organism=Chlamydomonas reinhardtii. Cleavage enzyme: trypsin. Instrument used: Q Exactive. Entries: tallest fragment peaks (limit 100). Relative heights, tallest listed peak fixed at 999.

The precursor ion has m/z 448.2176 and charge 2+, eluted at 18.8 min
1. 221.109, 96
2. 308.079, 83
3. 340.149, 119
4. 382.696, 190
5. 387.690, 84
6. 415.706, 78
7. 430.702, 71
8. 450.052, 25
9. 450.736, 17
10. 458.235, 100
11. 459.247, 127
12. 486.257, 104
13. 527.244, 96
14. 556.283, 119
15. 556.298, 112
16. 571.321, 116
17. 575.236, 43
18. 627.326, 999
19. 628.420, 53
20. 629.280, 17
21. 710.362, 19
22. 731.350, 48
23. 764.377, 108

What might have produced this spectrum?
MHAAYFR
Probability: 90%
Alternative assignments: none close

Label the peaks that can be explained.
[(340.149, "b(3)"), (382.696, "y(6)^2"), (556.283, "y(4)"), (627.326, "y(5)"), (764.377, "y(6)")]

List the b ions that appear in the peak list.
b3.

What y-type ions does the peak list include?
y4, y5 and y6.

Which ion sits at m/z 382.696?
The ion y(6)^2 gives the peak at m/z 382.696; it corresponds to the last 6 residues (HAAYFR), charge 2+.

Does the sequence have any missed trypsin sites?
No missed cleavages.